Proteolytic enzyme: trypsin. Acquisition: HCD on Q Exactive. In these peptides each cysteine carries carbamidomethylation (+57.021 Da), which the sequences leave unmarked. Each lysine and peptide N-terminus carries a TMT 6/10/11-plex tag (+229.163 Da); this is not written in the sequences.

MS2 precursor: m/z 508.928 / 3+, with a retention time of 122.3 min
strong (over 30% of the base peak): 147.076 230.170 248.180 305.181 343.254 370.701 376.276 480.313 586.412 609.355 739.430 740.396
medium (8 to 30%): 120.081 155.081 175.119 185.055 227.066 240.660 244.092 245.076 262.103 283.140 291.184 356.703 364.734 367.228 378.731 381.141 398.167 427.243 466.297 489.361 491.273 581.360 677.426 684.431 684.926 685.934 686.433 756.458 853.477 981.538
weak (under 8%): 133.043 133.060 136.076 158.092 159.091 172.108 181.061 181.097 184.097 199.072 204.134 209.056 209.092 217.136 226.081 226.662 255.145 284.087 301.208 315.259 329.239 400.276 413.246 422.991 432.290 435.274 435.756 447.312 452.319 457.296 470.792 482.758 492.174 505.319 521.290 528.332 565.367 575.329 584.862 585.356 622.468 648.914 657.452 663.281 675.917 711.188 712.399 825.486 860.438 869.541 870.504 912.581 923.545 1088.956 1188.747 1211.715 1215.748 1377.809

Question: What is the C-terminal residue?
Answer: Glutamine, Q.

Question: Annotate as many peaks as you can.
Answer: y1 at 147.076 | whole tag at 230.170 | b2(2+) at 240.660 | y2-18 at 244.092 | y2-17 at 245.076 | y2 at 262.103 | internal QPG at 283.140 | b3(2+) at 305.181 | a1 at 315.259 | b1 at 343.254 | b4(2+) at 370.701 | internal PGQD at 398.167 | b5(2+) at 427.243 | a2 at 452.319 | b2 at 480.313 | b6-17(2+) at 482.758 | b6(2+) at 491.273 | a3 at 581.360 | b3 at 609.355 | a4 at 712.399 | b4 at 740.396 | a5 at 825.486 | b5 at 853.477 | b6 at 981.538

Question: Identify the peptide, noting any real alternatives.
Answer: IHEMLQPGQDQ
Match confidence: 0.99
Other possibilities: -
Another precursor seems to contribute: ALRGEIAPLK (3+, m/z 509.33): y1 at 376.276 | y2 at 489.361 | y3 at 586.412 | y4 at 657.452 | b5 at 756.458 | b6 at 869.541